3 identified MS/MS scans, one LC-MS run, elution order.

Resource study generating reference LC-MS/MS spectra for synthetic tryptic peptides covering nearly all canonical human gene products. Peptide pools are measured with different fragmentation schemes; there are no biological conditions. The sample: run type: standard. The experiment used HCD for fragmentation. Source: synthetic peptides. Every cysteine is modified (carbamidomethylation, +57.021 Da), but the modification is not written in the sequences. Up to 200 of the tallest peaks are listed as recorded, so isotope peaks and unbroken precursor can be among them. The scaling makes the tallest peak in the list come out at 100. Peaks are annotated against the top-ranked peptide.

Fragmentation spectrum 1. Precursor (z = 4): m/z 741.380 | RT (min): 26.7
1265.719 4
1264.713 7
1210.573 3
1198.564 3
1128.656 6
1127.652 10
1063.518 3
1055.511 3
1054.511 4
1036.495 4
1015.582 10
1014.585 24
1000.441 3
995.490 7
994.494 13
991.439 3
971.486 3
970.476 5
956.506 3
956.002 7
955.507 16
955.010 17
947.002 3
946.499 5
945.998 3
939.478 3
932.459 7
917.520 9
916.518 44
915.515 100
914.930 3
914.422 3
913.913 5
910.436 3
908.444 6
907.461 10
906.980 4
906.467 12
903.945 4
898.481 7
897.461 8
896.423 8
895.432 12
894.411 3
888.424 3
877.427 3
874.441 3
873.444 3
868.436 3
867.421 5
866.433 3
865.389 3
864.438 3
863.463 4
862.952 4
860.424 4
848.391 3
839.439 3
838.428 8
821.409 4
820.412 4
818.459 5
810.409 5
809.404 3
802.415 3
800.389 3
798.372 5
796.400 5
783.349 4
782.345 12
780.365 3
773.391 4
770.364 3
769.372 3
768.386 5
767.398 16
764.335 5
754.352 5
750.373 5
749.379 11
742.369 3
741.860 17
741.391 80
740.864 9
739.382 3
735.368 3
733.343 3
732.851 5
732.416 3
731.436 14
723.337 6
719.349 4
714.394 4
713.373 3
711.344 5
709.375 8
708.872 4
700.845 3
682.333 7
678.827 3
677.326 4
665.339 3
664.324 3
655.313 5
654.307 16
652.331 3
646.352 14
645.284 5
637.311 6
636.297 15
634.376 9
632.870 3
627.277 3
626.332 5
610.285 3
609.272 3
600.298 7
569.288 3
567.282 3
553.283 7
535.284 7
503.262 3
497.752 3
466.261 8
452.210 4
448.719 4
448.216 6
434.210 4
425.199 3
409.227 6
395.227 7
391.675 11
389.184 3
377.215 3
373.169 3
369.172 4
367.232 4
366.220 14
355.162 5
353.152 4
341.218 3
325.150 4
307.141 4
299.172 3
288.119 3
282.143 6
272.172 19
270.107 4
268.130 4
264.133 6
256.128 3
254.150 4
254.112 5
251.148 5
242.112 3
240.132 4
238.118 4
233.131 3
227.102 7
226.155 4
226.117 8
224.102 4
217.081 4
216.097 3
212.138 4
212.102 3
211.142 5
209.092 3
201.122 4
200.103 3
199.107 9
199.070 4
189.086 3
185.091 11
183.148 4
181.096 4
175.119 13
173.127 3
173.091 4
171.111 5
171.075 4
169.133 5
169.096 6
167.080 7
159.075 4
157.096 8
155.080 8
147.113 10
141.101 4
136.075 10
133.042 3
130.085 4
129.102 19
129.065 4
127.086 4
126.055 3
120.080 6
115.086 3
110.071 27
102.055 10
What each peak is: 175.119 is y1 +R, 272.172 is y2 +P, 409.227 is y3 +H, 634.376 is y5 +PK, 731.436 is y6 +P, 366.220 is y6(2+), 818.459 is y7 +S, 915.515 is y8 +P, 1014.585 is y9 +V, 1127.652 is y10 +L, 1264.713 is y11 +H, 632.870 is y11(2+), 862.952 is y16(2+), 906.467 is y17(2+) +S, 955.010 is y18(2+) +P, 199.107 is b2 +TP, 373.169 is b4 +SS, 567.282 is b6 +PP, 654.307 is b7 +S, 767.398 is b8 +L, 838.428 is b9 +A, 1054.511 is b11 +SE, 714.394 is y6-17, 898.481 is y8-17, 897.461 is y17-18(2+), 945.998 is y18-18(2+), 946.499 is y18-17(2+), 181.096 is b2-18, 268.130 is b3-18, 355.162 is b4-18, 452.210 is b5-18, 636.297 is b7-18, 749.379 is b8-18, 820.412 is b9-18, 1036.495 is b11-18, 171.111 is a2, 157.096 is internal PS-28, 159.075 is internal AS, 167.080 is internal PS-18, 171.075 is internal TS-18, 173.127 is internal SL-28, 185.091 is internal PS, 189.086 is internal TS, 199.070 is internal SE-18, 201.122 is internal SL, 209.092 is internal EP-18, 216.097 is internal SQ, 217.081 is internal SE, 224.102 is internal PSG-18, 226.155 is internal PK, 227.102 is internal EP, 242.112 is internal PSG, 251.148 is internal HL, 264.133 is internal SPP-18, 270.107 is internal ASE-18, 282.143 is internal SPP, 288.119 is internal ASE, 395.227 is internal PPSL, 466.261 is internal PPSLA, 102.055 is imm E, 110.071 is imm H, 655.313 is b7 M+1, 821.409 is b9-18 M+1, 916.518 is y8 M+1, 917.520 is y8 M+2, 947.002 is y18-17(2+) M+1, 955.507 is y18(2+) M+1, 956.002 is y18(2+) M+2, 956.506 is y18(2+) M+3, 1015.582 is y9 M+1, 1055.511 is b11 M+1, 1128.656 is y10 M+1, 1265.719 is y11 M+1
Possible sequences:
1. TPSSPPSLASEPSGTSSQHLVPSPPKHPR (prob. 0.98)
Theoretical neutral mass: 2961.4944 Da
Precursor neutral mass: 2961.491 Da

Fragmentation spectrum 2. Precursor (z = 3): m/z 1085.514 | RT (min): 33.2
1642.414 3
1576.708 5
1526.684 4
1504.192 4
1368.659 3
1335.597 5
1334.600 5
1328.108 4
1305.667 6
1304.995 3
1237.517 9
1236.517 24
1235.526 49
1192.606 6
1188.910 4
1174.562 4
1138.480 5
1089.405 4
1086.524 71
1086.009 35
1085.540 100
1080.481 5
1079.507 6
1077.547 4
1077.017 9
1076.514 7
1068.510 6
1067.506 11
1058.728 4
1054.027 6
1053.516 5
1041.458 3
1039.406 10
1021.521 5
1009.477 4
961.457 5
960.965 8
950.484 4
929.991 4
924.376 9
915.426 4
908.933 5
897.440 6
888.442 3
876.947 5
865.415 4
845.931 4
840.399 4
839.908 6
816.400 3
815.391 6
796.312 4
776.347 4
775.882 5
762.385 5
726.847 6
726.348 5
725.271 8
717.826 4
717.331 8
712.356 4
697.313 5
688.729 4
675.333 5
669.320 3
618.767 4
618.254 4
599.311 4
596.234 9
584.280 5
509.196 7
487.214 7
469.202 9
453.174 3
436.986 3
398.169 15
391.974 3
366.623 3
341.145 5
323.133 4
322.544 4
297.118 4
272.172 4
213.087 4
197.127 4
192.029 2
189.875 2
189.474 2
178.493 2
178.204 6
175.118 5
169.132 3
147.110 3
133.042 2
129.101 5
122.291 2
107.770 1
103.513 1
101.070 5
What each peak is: 147.110 is y1 +K, 509.196 is y4 +SCD, 596.234 is y5 +S, 725.271 is y6 +E, 796.312 is y7 +A, 924.376 is y8 +Q, 1039.406 is y9 +D, 1138.480 is y10 +V, 1235.526 is y11 +P, 618.254 is y11(2+), 1334.600 is y12 +V, 1576.708 is y14 +LE, 1328.108 is y23(2+), 487.214 is b5, 669.320 is b12(2+), 726.348 is b13(2+) +N, 775.882 is b14(2+) +V, 839.908 is b15(2+) +Q, 960.965 is b17(2+) +LE, 129.101 is y1-18, 1504.192 is y27-17(2+), 213.087 is b2-18, 341.145 is b3-18, 398.169 is b4-18, 469.202 is b5-18, 697.313 is b7-18, 1053.516 is b10-18, 717.331 is b13-18(2+), 1079.507 is precursor-18(3+), 169.132 is internal VP-28, 197.127 is internal VP, 101.070 is imm Q, 133.042 is imm C(cam), 726.847 is b13(2+) M+1, 1335.597 is y12 M+1
Possible sequences:
1. ETQGALDVKEEHNVQLEVPVDQAESSCDK (prob. 0.99)
Theoretical neutral mass: 3253.5045 Da
Precursor neutral mass: 3253.520 Da

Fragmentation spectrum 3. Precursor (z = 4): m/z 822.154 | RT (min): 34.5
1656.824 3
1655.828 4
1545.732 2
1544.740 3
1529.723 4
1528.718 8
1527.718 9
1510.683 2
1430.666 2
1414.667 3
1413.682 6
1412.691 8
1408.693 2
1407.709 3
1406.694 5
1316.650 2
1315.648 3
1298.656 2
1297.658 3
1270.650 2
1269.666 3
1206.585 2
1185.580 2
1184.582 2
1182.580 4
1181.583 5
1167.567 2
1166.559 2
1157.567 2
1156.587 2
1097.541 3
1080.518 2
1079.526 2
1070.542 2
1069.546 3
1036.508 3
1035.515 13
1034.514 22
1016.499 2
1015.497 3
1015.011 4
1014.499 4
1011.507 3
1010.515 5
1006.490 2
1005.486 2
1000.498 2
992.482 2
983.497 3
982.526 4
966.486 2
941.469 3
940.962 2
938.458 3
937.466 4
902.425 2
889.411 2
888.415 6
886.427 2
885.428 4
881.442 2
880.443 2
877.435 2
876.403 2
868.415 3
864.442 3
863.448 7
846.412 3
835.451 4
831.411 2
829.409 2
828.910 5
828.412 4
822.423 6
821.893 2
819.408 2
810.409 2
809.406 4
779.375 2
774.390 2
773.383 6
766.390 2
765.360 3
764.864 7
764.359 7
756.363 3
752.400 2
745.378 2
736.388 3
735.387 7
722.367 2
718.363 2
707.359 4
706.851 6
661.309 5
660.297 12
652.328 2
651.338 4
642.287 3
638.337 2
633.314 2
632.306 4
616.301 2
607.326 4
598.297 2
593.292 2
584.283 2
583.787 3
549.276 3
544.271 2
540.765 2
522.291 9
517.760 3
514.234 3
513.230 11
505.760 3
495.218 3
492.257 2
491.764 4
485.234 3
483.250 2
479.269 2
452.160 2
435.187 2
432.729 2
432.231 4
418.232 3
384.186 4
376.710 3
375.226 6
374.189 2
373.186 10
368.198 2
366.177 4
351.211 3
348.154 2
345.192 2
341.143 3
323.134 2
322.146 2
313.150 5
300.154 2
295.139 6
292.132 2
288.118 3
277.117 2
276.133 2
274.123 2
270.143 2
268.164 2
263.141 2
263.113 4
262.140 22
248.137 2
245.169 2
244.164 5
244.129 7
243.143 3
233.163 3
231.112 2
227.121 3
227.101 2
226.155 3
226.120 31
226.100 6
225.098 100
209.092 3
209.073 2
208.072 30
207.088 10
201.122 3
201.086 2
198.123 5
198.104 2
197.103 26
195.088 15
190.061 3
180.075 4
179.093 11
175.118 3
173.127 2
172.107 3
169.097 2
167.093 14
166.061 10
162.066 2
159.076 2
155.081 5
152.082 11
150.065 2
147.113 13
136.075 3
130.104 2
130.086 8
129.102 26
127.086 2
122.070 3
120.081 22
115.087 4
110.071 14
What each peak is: 147.113 is y1 +K, 262.140 is y2 +D, 375.226 is y3 +I, 522.291 is y4 +F, 651.338 is y5 +E, 722.367 is y6 +A, 809.406 is y7 +S, 880.443 is y8 +A, 937.466 is y9 +G, 1034.514 is y10 +P, 517.760 is y10(2+), 1181.583 is y11 +F, 1406.694 is y13 +PQ, 225.098 is b2 +SH, 322.146 is b3 +P, 831.411 is b7, 544.271 is b9(2+) +QQ, 1408.693 is b12 +FSS, 876.403 is b15(2+) +LDD, 129.102 is y1-18, 130.086 is y1-17, 244.129 is y2-18, 207.088 is b2-18, 941.469 is b8-18, 652.328 is b11-18(2+), 1166.559 is b20-17(2+), 197.103 is a2, 226.120 is internal PGA, 288.118 is internal SAE, 313.150 is internal PGAS, 348.154 is internal AEF, 351.211 is internal PPR, 373.186 is internal PQF, 384.186 is internal PGASA, 435.187 is internal SAEF, 479.269 is internal PPRQ, 513.230 is internal PGASAE, 598.297 is internal PQFPGA, 638.337 is internal PRQQQ, 735.387 is internal PPRQQQ, 766.390 is internal PRQQQQ, 110.071 is imm H, 120.081 is imm F, 130.104 is y1-18 M+1, 198.104 is a2 M+1, 226.100 is b2 M+1, 227.101 is b2 M+2, 227.121 is internal PGA M+1, 263.141 is y2 M+1, 374.189 is internal PQF M+1, 514.234 is internal PGASAE M+1, 736.388 is internal PPRQQQ M+1, 810.409 is y7 M+1, 881.442 is y8 M+1, 1035.515 is y10 M+1, 1182.580 is y11 M+1, 1407.709 is y13 M+1
Possible sequences:
1. SHPPRQQQQFSSLDDKPQFPGASAEFIDK (prob. 0.90)
Theoretical neutral mass: 3284.5851 Da
Precursor neutral mass: 3284.587 Da